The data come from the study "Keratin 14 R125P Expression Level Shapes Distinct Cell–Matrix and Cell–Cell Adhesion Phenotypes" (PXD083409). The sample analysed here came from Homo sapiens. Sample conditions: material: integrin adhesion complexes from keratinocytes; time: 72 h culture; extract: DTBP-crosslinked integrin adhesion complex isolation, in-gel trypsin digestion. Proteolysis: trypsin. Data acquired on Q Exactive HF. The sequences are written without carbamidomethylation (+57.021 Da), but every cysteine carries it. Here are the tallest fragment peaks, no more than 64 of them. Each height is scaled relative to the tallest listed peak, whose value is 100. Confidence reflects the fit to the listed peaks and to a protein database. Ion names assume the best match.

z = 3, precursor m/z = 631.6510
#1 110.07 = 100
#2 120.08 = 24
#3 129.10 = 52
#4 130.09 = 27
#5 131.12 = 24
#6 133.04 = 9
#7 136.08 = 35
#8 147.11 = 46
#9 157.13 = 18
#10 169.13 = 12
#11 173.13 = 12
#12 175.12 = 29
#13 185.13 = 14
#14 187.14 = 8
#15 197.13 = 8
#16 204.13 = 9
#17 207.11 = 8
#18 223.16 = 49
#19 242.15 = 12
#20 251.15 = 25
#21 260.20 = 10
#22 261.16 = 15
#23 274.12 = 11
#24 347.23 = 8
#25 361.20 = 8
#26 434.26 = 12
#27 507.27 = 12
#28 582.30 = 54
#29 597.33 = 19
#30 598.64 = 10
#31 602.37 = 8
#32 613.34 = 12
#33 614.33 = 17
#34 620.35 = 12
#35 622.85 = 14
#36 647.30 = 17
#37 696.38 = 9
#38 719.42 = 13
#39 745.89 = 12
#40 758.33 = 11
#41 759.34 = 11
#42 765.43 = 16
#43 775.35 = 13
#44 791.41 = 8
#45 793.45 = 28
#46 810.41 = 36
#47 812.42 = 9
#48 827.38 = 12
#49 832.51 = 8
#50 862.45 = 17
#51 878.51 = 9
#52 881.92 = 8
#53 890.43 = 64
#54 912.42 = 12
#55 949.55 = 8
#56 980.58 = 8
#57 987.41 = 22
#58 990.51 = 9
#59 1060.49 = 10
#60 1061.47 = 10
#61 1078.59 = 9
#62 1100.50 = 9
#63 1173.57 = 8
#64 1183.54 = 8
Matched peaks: 147.11 y(1) +K, 260.20 y(2) +L, 347.23 y(3) +S, 434.26 y(4) +S, 597.33 y(5) +Y, 793.45 y(7) +PV, 745.89 y(13)^2, 810.41 y(14)^2 +E, 890.43 y(15)^2 +C, 274.12 b(2) +IC, 1100.50 b(9), 129.10 y(1)-H2O, 130.09 y(1)-NH3, 881.92 y(15)-NH3^2, 133.04 imm C(cam), 136.08 imm Y
Peptide: ICEVRPCGQPVYSSLK
Match confidence: 0.99
Modified residues: only the fixed ones
Precursor error: +1.4 ppm
Intensity explained: 33%
Cleavages seen: 9 of 15
Protein match: CCN family member 1 (CCN1, O00622)
Residues: 266-281
Measured neutral mass: 1891.931 Da
Order not shown by the fragments: V4-Q9, P10-V11